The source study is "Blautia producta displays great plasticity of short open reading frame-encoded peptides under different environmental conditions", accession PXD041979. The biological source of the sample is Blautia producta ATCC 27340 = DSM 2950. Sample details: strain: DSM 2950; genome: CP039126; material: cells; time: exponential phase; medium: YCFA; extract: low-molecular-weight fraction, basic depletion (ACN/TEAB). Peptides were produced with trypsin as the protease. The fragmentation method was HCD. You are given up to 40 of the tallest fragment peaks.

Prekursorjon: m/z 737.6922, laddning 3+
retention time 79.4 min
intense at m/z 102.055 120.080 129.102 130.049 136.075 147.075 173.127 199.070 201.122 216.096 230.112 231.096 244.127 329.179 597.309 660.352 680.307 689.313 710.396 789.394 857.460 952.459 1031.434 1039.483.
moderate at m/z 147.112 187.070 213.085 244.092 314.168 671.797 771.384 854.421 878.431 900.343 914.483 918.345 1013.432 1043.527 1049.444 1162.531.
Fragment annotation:
- y1 +K, 147.112
- y6, 660.352
- y7 +E, 789.394
- y8 +Y, 952.459
- y9 +S, 1039.483
- b5, 597.309
- b6 +L, 710.396
- b7 +F, 857.460
- b8 +G, 914.483
- b9 +E, 1043.527
- y1-H2O, 129.102
- y7-H2O, 771.384
- imm E, 102.055
- imm F, 120.080
- imm Y, 136.075
Call: ALHQFLFGEESYEPSETVK [near certain, 99%]
Mods: none | Molecular formula: C101H147N23O33 | Bonds covered: 10 of 18 | Protein match: LCP family protein (GXM18_22405, A0ABX6JGP1) | Organism: Blautia producta | Observed mass: 2210.055 Da